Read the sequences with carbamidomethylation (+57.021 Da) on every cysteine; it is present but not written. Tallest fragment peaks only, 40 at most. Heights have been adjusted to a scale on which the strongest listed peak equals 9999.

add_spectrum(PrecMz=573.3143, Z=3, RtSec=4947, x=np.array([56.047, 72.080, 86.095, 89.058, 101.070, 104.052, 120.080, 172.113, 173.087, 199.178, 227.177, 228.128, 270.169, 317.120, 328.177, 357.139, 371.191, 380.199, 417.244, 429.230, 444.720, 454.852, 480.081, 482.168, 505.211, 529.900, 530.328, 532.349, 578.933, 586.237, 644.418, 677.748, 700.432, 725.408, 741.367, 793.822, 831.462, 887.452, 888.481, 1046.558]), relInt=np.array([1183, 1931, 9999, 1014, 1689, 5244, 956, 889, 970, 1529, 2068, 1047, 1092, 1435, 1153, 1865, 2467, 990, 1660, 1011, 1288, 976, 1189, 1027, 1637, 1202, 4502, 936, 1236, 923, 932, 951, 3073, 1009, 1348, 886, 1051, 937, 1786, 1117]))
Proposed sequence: LISDATASAGMGLIELR
Probability correct: 99%
Modifications: none
Molecular formula: C73H128N20O25S
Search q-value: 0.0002
Source protein: Prohibitin (L484_017655, W9S8G3)
Annotation:
86.095: imm(L/I)
104.052: imm(M)
199.178: a2
227.177: b2
417.244: y3
429.230: b4
530.328: y4
700.432: y6
741.367: b8-18
831.462: y7
887.452: b10
888.481: y8
1046.558: y10

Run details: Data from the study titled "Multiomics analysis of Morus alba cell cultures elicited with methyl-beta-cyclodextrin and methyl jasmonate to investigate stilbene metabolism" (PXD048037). Taxon: Morus alba. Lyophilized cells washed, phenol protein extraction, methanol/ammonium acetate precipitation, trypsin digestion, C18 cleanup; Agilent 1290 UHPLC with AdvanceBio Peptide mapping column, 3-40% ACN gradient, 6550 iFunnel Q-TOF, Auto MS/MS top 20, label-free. The sample: material: suspension culture cells; extract: total protein, phenol extraction, tryptic digest. Proteins were cut into peptides with trypsin. How were the spectra acquired? On 6550 iFunnel Q-TOF LC/MS, using CID.